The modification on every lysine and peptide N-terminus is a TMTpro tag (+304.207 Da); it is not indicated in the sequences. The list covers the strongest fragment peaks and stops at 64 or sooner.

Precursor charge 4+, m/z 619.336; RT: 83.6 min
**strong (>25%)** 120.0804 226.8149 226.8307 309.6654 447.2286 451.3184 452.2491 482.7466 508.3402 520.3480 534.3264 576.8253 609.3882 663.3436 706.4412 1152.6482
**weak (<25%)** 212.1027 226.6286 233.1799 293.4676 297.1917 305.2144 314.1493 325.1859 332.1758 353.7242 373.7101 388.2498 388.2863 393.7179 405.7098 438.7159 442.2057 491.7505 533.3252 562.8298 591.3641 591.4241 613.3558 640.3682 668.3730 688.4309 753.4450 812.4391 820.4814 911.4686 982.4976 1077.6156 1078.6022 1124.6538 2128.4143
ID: M(ox)PNFTAVTDFPLNPTGK (prob. 99%)
Modifications: oxidation on M1; Molecular formula: C100[13C]14H178N22[15N]4O32S; Monoisotopic mass: 2473.3172 Da; Share of listed intensity explained: 40%; From protein: EF-hand domain-containing protein (Bd2723, Q6MJP7); Location: 229-245; Order not shown by the fragments: P2-N3, F4-T5, V7-L12
Labelled peaks: immonium F = 120.0804; cleaved tag = 305.2144; internal PLN = 325.1859; y4^2 = 353.7242; y1 = 451.3184; b1 = 452.2491; y2 = 508.3402; y3 = 609.3882; b3 = 663.3436; y4-H2O = 688.4309; y4 = 706.4412; y5 = 820.4814; b5 = 911.4686; b6 = 982.4976

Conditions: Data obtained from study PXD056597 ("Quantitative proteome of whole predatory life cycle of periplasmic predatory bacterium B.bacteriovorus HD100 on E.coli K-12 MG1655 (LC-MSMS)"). Organism of origin: Bdellovibrio bacteriovorus HD100. Experimental condition: strain: HD100 and K-12 MG1655; material: cell pellet; genotype: wild type; medium: Ca/HEPES buffer. The digestion used trypsin. The peptides were measured on Orbitrap Fusion Lumos.